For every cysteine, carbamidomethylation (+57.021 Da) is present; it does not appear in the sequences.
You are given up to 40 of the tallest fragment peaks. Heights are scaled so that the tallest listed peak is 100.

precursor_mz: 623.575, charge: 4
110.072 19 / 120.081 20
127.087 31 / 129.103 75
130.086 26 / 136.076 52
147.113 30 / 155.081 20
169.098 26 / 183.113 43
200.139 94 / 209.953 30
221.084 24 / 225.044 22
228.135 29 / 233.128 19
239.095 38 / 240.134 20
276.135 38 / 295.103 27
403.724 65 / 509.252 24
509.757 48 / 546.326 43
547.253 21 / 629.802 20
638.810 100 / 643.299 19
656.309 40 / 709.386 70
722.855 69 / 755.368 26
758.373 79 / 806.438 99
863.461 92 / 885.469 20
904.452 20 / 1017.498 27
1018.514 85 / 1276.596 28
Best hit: MKHEVIHTNDAPAALGPYSQAIK
P(correct): 0.90
Formula: C110H175N31O33S
Calculated monoisotopic mass: 2490.2689 Da
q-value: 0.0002
Protein match: Translation inhibitor endoribonuclease (CD630_25130, Q182K0)
Protein positions: 1-23
Order not shown by the fragments: M1-A11, P12-A13, S19-I22
Annotated peaks: 638.810: b(11)++, 806.438: y(7), 863.461: y(8), 758.373: b(14)++, 129.103: y(1)-H2O, 709.386: y(6), 722.855: b(13)++, 403.724: y(7)++, 136.076: imm Y, 546.326: y(5), 127.087: internal-GP-CO, 147.113: y(1), 130.086: y(1)-NH3, 169.098: internal-AP, 547.253: internal-PYSQA, 240.134: internal-APA, 629.802: b(11)-H2O++, 155.081: internal-GP, 110.072: imm H

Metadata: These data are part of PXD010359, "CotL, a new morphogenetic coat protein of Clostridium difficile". The material is from Clostridioides difficile 630. Spore protein pellets in 8 M urea/100 mM NH4HCO3, sonicated, reduced (TCEP), alkylated (iodoacetamide), digested with Lys-C then trypsin, C18 desalted; nLC-1000 coupled to Q Exactive HF, DDA. Sample details: strain: 630; material: spores; extract: total spore proteins, urea 8 M. Proteins were proteolysed with trypsin. Data were collected with HCD fragmentation on Q Exactive HF.